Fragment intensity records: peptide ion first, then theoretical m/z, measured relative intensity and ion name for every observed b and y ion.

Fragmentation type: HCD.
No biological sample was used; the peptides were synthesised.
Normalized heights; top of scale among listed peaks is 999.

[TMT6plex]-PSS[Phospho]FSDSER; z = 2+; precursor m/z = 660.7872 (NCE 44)
175.119[999] y1
304.162[70] y2
327.223[20] b1
391.194[959] y3
414.255[130] b2
506.221[60] y4
593.253[40] y5
740.321[70] y6

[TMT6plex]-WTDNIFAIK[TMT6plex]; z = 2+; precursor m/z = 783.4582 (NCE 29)
376.276[839] y1
416.250[260] b1
489.360[240] y2
517.297[80] b2
560.397[240] y3
632.324[939] b3
707.465[470] y4
820.549[70] y5
859.451[410] b5
934.592[999] y6
1006.520[220] b6
1049.619[80] y7
1077.557[290] b7
1150.667[430] y8
1190.641[440] b8

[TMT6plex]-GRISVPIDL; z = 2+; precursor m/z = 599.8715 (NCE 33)
132.102[20] y1
247.129[60] y2
322.208[20] b4^2
371.742[70] b5^2
420.269[130] b6^2
457.266[100] y4
476.811[170] b7^2
534.324[999] b8^2
643.409[10] b4
742.477[60] b5
952.614[30] b7

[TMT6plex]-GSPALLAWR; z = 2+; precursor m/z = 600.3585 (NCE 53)
175.119[490] y1
273.163[30] y4^2
287.192[220] b1
361.198[80] y2
374.224[440] b2
432.235[60] y3
471.276[80] b3
542.314[999] b4
545.319[30] y4
655.398[410] b5
658.404[30] y5
729.441[30] y6
768.482[40] b6
826.493[30] y7

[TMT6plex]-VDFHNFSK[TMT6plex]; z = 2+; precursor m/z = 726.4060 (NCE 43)
329.239[220] b1
364.700[20] b4^2
376.276[210] y1
421.722[20] b5^2
431.243[10] y5^2
444.266[999] b2
463.308[250] y2
591.334[250] b3
610.376[210] y3
724.419[240] y4
728.393[160] b4
842.436[120] b5
861.478[80] y5
989.504[70] b6
1008.546[50] y6
1123.573[40] y7

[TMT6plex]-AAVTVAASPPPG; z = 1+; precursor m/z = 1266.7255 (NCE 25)
270.145[30] y3
367.198[240] y4
372.244[10] b2
454.230[10] y5
471.313[40] b3
572.361[50] b4
671.429[120] b5
742.466[160] b6
813.503[300] b7
900.535[999] b8
997.588[20] b9

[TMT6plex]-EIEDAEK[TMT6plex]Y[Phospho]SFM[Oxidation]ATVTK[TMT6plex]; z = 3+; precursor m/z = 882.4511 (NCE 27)
359.213[300] b1
376.276[549] y1
472.297[180] b2
477.323[659] y2
576.392[320] y3
601.339[190] b3
637.356[170] b7^2
677.440[340] y4
716.366[879] b4
748.477[320] y5
758.870[250] b8^2
787.404[120] b5
802.386[280] b9^2
865.454[390] y10^2
895.512[240] y6
916.446[180] b6
949.438[340] b11^2
965.494[999] y12^2
984.957[290] b12^2
1023.007[90] y13^2
1035.481[150] b13^2
1085.015[270] b14^2
1135.539[120] b15^2
1144.070[160] y15^2

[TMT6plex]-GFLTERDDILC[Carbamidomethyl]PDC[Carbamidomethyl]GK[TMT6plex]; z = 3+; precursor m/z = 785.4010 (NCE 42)
287.192[250] b1
376.276[470] y1
403.207[60] y5^2
433.297[330] y2
434.260[300] b2
467.271[50] b6^2
524.785[190] b7^2
547.344[290] b3
582.298[999] b8^2
593.328[669] y3
638.840[80] b9^2
648.392[240] b4
695.382[110] b10^2
708.355[220] y4
775.398[50] b11^2
777.434[180] b5
805.408[450] y5
881.438[90] b13^2
965.438[120] y6
1048.562[70] b7
1163.589[110] b8

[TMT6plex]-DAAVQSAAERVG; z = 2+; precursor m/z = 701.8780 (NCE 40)
175.108[86] y2
331.209[528] y3
345.197[942] b1
416.234[514] b2
487.271[999] b3
531.289[128] y5
586.340[856] b4
602.326[243] y6
614.828[285] b10^2
689.358[171] y7
714.398[457] b5
801.430[328] b6
817.416[243] y8
872.468[243] b7
916.485[257] y9
943.505[185] b8
987.522[243] y10
1058.559[842] y11
1072.547[171] b9

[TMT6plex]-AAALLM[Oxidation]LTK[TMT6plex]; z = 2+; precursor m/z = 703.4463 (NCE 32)
301.207[490] b1
372.244[500] b2
376.276[490] y1
425.767[20] y5^2
443.282[819] b3
477.323[579] y2
556.366[999] b4
590.407[470] y3
669.450[829] b5
737.443[270] y4
816.485[230] b6
850.527[330] y5
929.569[180] b7
963.611[210] y6
1030.617[100] b8
1034.648[180] y7
1105.685[160] y8